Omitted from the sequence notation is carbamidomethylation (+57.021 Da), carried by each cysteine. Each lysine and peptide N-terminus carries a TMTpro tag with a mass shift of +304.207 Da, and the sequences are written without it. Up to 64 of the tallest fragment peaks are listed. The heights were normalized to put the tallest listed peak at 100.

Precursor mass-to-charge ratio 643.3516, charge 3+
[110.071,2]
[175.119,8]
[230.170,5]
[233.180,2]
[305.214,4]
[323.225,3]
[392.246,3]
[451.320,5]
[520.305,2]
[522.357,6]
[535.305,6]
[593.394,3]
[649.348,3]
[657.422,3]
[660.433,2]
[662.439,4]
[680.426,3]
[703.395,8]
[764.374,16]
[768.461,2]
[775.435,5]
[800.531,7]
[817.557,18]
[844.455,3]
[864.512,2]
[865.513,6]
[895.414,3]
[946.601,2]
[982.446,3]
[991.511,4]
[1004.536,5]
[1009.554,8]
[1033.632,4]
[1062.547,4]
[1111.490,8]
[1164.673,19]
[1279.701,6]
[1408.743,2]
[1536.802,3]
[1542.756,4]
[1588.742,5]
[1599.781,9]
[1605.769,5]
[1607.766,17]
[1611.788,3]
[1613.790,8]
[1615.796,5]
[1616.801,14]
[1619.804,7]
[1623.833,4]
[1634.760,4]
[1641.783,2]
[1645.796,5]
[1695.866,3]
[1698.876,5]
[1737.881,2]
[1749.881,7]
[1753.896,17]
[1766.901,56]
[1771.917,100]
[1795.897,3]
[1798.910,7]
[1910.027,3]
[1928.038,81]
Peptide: SQEDMSEPLKR - 0.99
Calculated monoisotopic mass: 1927.0330 Da; Share of listed intensity explained: 33%; Backbone bonds with an ion: 8 of 10; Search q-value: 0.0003; Protein match: CLIP-associating protein 2 (Clasp2, Q99JD4); Location: 947-957; Taxon: Rattus norvegicus; Neutral mass: 1927.033 Da; Order taken from the database: P8-K10
Annotated peaks: 175.119 = y_1, 305.214 = cleaved tag, 392.246 = b_1, 520.305 = b_2, 649.348 = b_3, 764.374 = b_4, 800.531 = y_4-NH3, 817.557 = y_4, 895.414 = b_5, 946.601 = y_5, 982.446 = b_6, 1033.632 = y_6, 1111.490 = b_7, 1164.673 = y_7, 1279.701 = y_8, 1408.743 = y_9, 1536.802 = y_10, 1928.038 = precursor

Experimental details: In terms of species, the sample is from Rattus norvegicus. Sample conditions: material: hippocampus; time: young adult (8 weeks old at start); tmt mix: ethanol gavage and water gavage rats; fraction: 19. Peptides were generated by digestion with trypsin. These spectra were measured on Q Exactive HF.